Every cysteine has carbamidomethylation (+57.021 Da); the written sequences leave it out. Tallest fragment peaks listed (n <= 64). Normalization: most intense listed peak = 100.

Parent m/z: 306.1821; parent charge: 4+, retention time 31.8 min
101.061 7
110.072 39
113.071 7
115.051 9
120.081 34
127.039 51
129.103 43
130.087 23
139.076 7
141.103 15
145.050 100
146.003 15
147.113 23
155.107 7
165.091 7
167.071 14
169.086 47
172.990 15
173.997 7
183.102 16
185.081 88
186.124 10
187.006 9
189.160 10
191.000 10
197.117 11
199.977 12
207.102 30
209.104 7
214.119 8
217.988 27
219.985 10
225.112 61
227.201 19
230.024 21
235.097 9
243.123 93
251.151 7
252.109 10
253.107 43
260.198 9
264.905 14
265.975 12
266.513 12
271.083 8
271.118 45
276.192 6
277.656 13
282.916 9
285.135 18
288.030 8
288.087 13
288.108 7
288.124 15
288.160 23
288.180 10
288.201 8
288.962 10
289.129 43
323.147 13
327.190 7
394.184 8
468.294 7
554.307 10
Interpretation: IK(+114.04)NVVHELR
How sure: high
Modified residues: a diglycine remnant of ubiquitin on K2
Formula: C53H92N18O15
Monoisotopic mass: 1220.6990 Da
Precursor mass error: +0.3 ppm
Matched intensity: 6%
Bond coverage: 3 of 8
From protein: Cytoplasmic dynein 1 heavy chain 1 (DYNC1H1, Q14204)
Residues: 955-963
Taxon: Homo sapiens
Measured neutral mass: 1220.699 Da
Stretches of unproven order: I1-V4, H6-E7, L8-R9
Peak assignments: 288.20 (y2), 554.31 (y4), 277.66 (y4++), 327.19 (y5++), 110.07 (Imm-H)

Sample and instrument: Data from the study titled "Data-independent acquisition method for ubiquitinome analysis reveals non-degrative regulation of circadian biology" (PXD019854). The analysed material came from Homo sapiens. Experimental condition: strain: U2OS; material: cells; treatment: MG132 (proteasome inhibitor); dose: 10 µM; time: 4 h; medium: DMEM with 10% fetal bovine serum; extract: diGly (K-ε-GG) antibody enrichment; fraction: pool P1. Digest: trypsin. Mass spectrometer Q Exactive, fragmentation HCD.